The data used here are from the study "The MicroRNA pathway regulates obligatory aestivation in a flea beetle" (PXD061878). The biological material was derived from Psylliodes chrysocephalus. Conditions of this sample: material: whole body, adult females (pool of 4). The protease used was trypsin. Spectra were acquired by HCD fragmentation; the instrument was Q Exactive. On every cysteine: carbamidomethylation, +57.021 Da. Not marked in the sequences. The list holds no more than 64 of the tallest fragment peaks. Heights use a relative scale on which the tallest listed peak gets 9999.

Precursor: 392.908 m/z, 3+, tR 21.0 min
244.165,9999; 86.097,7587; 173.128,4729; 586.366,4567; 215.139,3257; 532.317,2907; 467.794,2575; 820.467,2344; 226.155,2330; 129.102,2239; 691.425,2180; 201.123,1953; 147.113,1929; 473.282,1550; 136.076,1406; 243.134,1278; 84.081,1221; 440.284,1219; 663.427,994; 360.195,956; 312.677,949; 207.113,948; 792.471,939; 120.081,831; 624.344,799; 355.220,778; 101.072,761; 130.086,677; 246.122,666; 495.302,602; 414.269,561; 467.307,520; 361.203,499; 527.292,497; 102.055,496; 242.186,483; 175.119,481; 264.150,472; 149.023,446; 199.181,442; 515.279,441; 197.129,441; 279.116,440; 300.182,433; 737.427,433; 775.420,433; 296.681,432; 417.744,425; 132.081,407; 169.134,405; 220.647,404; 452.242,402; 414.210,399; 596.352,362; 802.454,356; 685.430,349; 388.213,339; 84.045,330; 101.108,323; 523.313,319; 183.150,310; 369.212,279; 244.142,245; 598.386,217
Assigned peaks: 84.045: imm(E-H2O) | 84.081: imm(K-NH3) | 86.097: imm(L/I) | 101.072: imm(Q) | 101.108: imm(K) | 102.055: imm(E) | 129.102: y1-H2O | 130.086: y1-NH3 | 147.113: y1 | 169.134: int(PV-CO) | 197.129: int(PV) | 215.139: a2 | 220.647: y4²⁺ | 226.155: y2-H2O | 243.134: b2 | 244.165: y2 | 264.150: b4²⁺ | 312.677: b5²⁺ | 369.212: b6²⁺ | 414.210: int(EQR) | 417.744: b7²⁺ | 440.284: y4 | 467.794: y8²⁺ | 495.302: int(QRPI) | 523.313: y9-H2O²⁺ | 527.292: b4 | 532.317: y9²⁺ | 596.352: a5 | 624.344: b5 | 737.427: b6
Leading candidate: LEQRPIPVPK
Reliability: 0.99
Modified residues: none
Explained intensity: 58%
Bonds covered: 8 of 9
Order not shown by the fragments: Q3-R4